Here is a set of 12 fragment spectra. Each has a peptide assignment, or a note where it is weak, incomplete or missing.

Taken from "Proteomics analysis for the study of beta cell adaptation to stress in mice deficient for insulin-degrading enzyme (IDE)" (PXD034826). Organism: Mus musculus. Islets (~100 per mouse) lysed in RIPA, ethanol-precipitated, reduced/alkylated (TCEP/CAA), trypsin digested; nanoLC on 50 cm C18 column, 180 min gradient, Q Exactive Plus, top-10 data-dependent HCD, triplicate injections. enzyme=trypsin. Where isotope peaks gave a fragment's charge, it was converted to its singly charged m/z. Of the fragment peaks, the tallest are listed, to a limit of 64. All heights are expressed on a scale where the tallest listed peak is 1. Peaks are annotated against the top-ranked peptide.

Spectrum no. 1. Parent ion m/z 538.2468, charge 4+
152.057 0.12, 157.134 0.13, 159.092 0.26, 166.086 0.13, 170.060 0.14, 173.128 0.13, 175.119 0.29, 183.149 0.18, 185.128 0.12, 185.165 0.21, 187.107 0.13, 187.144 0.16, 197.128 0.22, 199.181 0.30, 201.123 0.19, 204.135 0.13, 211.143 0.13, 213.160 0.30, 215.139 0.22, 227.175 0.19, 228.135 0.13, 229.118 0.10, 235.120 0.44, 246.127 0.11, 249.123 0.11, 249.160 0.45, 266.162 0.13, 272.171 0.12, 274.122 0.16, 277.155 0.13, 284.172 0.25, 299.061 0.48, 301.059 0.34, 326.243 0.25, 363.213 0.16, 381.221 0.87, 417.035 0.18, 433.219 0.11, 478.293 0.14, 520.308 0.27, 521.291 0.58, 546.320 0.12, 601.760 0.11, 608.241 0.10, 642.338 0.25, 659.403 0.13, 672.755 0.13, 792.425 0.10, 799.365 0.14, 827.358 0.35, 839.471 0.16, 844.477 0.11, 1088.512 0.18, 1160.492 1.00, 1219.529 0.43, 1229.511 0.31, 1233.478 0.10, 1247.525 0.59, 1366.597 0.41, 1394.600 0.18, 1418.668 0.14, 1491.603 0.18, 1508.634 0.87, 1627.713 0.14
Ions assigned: 284.17: y2, 381.22: y3, 642.34: y5, 277.16: b2, 827.36: b7, 1160.49: b10, 1247.53: b11, 1394.60: b12, 1508.63: b13, 266.16: y2-H2O, 363.21: y3-H2O, 1229.51: b11-H2O, 1491.60: b13-NH3, 249.16: a2, 799.37: a7, 1219.53: a11, 1366.60: a12
Assignment: YLLNGVEFADSFNFNPHK plus a calcium ion in place of two protons (+37.947 Da), site not determined
Chance of being right: 40%

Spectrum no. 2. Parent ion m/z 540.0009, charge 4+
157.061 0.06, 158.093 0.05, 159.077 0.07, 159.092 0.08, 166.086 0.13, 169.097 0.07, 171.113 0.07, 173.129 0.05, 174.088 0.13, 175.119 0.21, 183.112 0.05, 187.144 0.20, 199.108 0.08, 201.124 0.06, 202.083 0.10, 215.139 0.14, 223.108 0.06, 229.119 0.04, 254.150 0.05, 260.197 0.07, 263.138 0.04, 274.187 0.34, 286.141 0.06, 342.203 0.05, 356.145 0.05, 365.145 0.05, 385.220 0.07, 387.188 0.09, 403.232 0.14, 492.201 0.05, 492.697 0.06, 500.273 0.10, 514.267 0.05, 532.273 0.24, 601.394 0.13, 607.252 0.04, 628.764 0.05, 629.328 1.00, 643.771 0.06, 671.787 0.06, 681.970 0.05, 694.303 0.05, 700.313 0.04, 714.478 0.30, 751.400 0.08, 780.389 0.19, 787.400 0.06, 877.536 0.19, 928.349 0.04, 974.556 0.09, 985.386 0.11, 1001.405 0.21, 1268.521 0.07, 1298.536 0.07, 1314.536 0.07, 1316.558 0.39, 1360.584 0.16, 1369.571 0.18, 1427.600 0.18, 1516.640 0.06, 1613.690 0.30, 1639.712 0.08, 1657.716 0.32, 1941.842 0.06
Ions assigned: 175.12: y1, 274.19: y2, 403.23: y3, 532.27: y4, 629.33: y5, 787.40: y7, 1657.72: y14, 215.14: b2, 500.27: b5, 158.09: y1-NH3, 385.22: y3-H2O, 514.27: y4-H2O, 1639.71: y14-H2O, 254.15: b3-H2O, 187.14: a2, 159.08: internal TG, 169.10: internal PA, 171.11: internal GL, 199.11: internal TP, 201.12: internal LD-CO, 229.12: internal LD, 286.14: internal GLD, 356.15: internal PEE, 387.19: internal TGLD
Assignment: ITGLDPAEPYFQGTPEEVR and a calcium ion in place of two protons (+37.947 Da), position not fixed by the fragments
Chance of being right: 90%

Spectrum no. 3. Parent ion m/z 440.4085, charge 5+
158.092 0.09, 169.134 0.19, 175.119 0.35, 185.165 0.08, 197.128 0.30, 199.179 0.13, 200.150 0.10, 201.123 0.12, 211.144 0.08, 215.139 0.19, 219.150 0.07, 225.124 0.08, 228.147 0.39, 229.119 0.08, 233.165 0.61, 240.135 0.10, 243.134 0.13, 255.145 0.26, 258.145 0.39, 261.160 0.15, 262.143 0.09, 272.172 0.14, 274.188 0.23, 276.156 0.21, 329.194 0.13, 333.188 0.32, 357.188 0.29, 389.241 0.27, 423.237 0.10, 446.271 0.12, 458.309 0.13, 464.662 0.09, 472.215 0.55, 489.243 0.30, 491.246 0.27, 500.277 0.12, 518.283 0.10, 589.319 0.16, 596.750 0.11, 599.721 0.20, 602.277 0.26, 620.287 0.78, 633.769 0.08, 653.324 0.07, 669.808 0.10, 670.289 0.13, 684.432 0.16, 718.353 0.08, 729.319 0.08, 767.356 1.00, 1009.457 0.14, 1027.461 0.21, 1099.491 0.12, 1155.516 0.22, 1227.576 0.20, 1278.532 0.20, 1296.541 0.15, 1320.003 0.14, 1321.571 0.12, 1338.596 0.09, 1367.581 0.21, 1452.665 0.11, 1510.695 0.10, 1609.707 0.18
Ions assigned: no ion series assigned
Assignment: unidentified

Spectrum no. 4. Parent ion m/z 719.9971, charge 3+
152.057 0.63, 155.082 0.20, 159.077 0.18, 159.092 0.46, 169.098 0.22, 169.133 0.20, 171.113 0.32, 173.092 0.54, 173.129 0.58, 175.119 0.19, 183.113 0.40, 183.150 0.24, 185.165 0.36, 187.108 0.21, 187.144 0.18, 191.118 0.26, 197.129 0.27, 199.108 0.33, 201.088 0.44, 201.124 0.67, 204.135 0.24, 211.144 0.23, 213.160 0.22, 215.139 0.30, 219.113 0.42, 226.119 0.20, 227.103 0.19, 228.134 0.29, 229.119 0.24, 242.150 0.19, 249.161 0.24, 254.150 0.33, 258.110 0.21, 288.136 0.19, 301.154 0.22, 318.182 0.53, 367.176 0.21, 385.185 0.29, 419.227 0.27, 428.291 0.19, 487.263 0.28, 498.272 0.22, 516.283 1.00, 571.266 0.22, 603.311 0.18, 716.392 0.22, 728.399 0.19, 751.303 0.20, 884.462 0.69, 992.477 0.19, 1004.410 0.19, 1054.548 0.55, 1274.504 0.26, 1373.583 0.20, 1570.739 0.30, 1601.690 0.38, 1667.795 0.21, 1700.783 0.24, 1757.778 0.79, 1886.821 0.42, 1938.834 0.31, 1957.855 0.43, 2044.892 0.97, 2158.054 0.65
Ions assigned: 204.14: y2, 419.23: y4, 751.30: y7, 1274.50: y11, 1373.58: y12, 1601.69: y14, 1757.78: y16, 1886.82: y17, 1957.86: y18, 2044.89: y19, 201.12: b2, 884.46: b9, 187.11: y2-NH3, 183.11: b2-H2O, 254.15: b3-H2O, 173.13: a2, 258.11: internal AEG
Assignment: ISAEGVDIVLDC[Carbamidomethyl]LC[Carbamidomethyl]GDNTGK plus a sodium ion in place of a proton (+21.982 Da), site not determined
Chance of being right: 90%

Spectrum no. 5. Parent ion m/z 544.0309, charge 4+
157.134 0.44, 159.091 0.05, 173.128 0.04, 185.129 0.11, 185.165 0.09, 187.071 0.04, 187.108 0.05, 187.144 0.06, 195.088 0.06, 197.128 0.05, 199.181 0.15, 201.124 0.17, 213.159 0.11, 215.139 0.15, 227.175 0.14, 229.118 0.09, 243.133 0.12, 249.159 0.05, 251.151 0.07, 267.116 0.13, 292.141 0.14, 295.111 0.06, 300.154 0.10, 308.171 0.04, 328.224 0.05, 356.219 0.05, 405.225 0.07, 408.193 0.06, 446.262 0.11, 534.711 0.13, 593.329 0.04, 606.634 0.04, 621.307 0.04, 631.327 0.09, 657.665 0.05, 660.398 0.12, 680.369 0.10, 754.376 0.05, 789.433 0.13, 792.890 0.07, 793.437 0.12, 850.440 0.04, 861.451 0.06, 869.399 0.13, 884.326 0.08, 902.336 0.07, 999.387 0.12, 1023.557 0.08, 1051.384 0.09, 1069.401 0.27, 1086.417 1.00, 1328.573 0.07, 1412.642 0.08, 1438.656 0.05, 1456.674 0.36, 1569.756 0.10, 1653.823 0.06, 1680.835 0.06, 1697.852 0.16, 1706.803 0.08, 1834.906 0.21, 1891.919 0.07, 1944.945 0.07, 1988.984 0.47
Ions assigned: 1456.67: y13, 792.89: y14++, 1697.85: y15, 1834.91: y16, 1891.92: y17, 1988.98: y18, 185.13: b2, 187.11: y2-NH3, 1438.66: y13-H2O, 1680.84: y15-NH3, 1653.82: b15-NH3, 157.13: a2, 292.14: internal PGH, 308.17: internal GHL, 328.22: internal TLL, 405.23: internal LPGH
Assignment: ALPGHLKPFETLLSQNQGGK plus a calcium ion in place of two protons (+37.947 Da), site not determined
Chance of being right: 30%

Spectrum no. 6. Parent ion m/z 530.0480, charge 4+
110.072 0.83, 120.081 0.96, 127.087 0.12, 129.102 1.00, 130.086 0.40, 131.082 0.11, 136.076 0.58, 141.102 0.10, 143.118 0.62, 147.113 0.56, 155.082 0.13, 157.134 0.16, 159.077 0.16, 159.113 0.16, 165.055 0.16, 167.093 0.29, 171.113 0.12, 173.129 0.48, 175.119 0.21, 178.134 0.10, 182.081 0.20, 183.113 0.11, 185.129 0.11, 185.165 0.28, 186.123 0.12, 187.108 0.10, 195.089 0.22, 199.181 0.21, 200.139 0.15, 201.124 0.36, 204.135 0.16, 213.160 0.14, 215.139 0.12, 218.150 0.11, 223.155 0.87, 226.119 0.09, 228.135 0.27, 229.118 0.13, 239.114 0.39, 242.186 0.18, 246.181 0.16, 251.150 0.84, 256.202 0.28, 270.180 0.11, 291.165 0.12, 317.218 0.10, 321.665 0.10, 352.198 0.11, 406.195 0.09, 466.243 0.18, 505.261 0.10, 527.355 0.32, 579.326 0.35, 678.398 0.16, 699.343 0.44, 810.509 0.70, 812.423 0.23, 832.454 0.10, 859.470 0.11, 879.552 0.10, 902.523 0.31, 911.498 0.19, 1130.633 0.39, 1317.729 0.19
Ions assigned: 147.11: y1, 246.18: y2, 171.11: b1, 902.52: b7, 1130.63: b9, 129.10: y1-H2O, 130.09: y1-NH3, 143.12: a1, 110.07: immonium H
Assignment: [Carbamidomethyl]-LERPVIHIDQTGENVIVK
Chance of being right: 35%

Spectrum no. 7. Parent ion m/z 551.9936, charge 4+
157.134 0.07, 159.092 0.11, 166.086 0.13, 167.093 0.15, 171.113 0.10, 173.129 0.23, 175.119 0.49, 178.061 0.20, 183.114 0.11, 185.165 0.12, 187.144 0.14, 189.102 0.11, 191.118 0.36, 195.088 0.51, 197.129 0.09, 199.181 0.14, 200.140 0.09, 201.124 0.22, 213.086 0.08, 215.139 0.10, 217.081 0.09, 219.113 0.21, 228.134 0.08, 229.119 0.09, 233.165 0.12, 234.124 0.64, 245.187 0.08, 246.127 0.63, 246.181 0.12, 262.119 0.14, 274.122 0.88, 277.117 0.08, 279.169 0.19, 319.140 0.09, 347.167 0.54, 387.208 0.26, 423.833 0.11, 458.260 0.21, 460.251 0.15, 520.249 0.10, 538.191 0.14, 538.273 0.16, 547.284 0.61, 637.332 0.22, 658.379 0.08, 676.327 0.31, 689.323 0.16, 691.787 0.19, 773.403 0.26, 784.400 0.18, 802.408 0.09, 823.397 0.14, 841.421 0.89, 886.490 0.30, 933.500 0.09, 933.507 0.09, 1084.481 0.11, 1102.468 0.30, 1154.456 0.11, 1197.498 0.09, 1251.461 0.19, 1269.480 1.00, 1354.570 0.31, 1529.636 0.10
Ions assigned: 175.12: y1, 347.17: y3, 460.25: y4, 547.28: y5, 676.33: y6, 823.40: y7, 195.09: b2, 520.25: b5, 1154.46: b11, 1269.48: b12, 691.79: b13++, 1529.64: b14, 1354.57: y12-H2O, 1251.46: b12-H2O, 167.09: a2
Assignment: GHPDLQGQPADDIFESIGDR with a calcium ion in place of two protons (+37.947 Da); the site is not settled
Chance of being right: 90%

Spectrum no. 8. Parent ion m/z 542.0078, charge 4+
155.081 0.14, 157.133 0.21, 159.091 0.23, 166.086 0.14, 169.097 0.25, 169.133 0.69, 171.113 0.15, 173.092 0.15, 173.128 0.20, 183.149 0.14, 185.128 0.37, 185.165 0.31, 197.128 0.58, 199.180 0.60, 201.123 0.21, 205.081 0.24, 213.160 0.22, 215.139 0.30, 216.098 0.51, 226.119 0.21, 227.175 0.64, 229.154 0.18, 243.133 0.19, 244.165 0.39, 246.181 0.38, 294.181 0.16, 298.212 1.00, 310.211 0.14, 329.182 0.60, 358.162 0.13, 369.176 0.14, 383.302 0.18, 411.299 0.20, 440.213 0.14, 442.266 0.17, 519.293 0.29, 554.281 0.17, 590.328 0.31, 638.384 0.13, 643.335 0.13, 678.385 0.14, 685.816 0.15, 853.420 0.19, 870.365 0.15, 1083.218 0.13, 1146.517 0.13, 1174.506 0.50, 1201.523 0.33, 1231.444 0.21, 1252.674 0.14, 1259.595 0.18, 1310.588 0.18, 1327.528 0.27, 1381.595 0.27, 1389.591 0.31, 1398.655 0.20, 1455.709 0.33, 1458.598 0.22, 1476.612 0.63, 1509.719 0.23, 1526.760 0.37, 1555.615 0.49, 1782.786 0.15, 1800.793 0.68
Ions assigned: 246.18: y2, 1389.59: y13, 1476.61: y14, 1800.79: y18, 169.10: b2, 519.29: b6, 590.33: b7, 1201.52: b14, 229.15: y2-NH3, 1458.60: y14-H2O, 1782.79: y18-H2O, 226.12: internal PGA, 294.18: internal PPV, 358.16: internal DEL
Assignment: APPVPGAVSGGSGEVDELFDVK, carrying a calcium ion in place of two protons (+37.947 Da) at an undetermined site
Chance of being right: 40%

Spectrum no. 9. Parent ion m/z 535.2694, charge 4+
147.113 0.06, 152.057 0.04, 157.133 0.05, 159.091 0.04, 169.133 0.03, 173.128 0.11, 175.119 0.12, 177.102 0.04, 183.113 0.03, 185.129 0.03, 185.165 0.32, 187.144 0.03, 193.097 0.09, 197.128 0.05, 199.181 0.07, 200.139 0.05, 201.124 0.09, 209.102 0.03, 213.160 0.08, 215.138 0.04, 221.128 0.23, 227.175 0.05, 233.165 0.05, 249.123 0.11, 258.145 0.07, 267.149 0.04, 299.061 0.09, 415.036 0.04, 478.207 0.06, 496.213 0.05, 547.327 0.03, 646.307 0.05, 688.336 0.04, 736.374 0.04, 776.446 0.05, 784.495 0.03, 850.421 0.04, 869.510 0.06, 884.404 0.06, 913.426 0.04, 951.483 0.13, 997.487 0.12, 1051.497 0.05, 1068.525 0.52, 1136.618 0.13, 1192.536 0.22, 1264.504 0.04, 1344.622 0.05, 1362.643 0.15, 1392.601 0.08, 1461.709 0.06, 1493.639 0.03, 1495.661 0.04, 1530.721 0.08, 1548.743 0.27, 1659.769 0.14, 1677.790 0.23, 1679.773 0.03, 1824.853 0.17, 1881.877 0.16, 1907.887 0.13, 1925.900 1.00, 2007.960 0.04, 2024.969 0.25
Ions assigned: 175.12: y1, 1192.54: y10, 646.31: y11++, 1362.64: y12, 1461.71: y13, 1548.74: y14, 1677.79: y15, 1824.85: y16, 1925.90: y17, 2024.97: y18, 213.16: b2, 1344.62: y12-H2O, 1530.72: y14-H2O, 1659.77: y15-H2O, 1907.89: y17-H2O, 2007.96: y18-NH3, 185.17: a2, 169.13: internal VP-CO, 173.13: internal VT-CO, 183.11: internal VT-H2O, 197.13: internal VP, 201.12: internal VT, 221.13: internal TF-CO, 249.12: internal TF, 258.15: internal SVA
Assignment: LVTFESVAVPLQQGAEQQR with a calcium ion in place of two protons (+37.947 Da) (unlocalised)
Chance of being right: 90%

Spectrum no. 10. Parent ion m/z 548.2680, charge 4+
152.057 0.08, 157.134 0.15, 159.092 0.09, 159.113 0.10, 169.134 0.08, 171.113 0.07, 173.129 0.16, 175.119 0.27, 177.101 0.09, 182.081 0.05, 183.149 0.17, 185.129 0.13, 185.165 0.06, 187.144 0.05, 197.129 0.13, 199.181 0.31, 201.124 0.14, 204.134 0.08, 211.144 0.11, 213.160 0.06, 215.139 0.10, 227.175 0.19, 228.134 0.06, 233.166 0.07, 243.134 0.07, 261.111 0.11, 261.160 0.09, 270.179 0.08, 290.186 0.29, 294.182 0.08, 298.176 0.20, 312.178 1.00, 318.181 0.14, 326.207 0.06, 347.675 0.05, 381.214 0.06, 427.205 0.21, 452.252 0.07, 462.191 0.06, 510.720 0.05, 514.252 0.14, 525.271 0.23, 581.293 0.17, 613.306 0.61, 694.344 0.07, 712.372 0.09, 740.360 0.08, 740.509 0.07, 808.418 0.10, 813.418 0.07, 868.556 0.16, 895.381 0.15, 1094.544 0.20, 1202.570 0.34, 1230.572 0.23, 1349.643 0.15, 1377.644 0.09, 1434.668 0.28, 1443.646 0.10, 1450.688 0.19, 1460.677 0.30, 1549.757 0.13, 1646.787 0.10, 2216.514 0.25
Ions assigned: 175.12: y1, 312.18: y2, 427.21: y3, 613.31: y5, 712.37: y6, 813.42: y7, 1230.57: b11, 1377.64: b12, 1460.68: b13-H2O, 1646.79: b15-H2O, 1202.57: a11, 1349.64: a12
Assignment: NNEDVSIIPPLFTVSVDHR with a calcium ion in place of two protons (+37.947 Da) (unlocalised)
Chance of being right: 40%

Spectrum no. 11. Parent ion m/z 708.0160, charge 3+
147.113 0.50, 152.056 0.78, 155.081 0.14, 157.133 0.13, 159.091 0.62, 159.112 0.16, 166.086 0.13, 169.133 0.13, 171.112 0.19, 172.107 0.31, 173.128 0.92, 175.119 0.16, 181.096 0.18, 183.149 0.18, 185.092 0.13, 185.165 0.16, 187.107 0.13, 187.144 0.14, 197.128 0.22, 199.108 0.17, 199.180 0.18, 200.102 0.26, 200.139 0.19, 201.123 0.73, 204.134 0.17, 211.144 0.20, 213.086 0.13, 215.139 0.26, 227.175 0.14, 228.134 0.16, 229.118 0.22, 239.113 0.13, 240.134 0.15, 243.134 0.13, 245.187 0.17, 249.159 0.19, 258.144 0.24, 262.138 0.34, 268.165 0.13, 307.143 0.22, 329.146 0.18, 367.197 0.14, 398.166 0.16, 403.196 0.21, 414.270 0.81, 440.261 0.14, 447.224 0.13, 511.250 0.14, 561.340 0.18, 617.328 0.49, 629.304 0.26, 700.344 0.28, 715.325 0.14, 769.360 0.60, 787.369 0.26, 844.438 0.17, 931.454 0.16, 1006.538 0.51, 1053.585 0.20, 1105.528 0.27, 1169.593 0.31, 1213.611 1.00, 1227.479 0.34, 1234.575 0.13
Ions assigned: 147.11: y1, 159.11: y3++, 414.27: y4, 561.34: y5, 200.10: b2, 329.15: b3, 715.33: b7, 398.17: b4-H2O, 511.25: b5-H2O, 172.11: a2
Assignment: [Carbamidomethyl]-AAESLADPTEYENLFPGLK
Chance of being right: 35%

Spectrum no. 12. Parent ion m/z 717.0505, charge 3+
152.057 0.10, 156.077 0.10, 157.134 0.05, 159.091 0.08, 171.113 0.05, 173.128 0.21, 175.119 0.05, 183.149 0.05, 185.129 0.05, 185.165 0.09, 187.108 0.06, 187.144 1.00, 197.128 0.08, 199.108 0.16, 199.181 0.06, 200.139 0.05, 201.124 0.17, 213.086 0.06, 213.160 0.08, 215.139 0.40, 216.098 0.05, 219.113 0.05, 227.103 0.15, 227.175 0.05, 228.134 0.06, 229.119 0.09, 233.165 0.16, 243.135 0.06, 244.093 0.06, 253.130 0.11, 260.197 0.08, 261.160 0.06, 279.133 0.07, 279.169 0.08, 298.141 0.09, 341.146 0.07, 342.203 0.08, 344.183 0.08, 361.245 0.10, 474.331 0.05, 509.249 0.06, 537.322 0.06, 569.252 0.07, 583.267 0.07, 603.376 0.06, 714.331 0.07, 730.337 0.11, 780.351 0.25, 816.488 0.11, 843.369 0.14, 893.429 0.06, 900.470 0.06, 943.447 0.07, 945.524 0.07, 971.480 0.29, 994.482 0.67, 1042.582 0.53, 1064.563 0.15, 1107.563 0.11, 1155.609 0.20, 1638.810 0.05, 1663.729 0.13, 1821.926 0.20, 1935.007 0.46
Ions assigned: 260.20: y2, 361.25: y3, 474.33: y4, 603.38: y5, 816.49: y7, 945.52: y8, 1042.58: y9, 1821.93: y16, 1935.01: y17, 215.14: b2, 994.48: b9, 1107.56: b10, 197.13: b2-H2O, 187.14: a2, 173.13: internal LS-CO, 199.11: internal PE-CO, 199.18: internal IL-CO, 201.12: internal LS, 216.10: internal EN-CO, 227.10: internal PE, 227.18: internal IL, 229.12: internal VE, 243.14: internal EI, 244.09: internal EN, 341.15: internal PEN, 342.20: internal VEI, 344.18: internal EIT
Assignment: TILSNQTVDIPENVEITLK with a sodium ion in place of a proton (+21.982 Da); the site is not settled
Chance of being right: 90%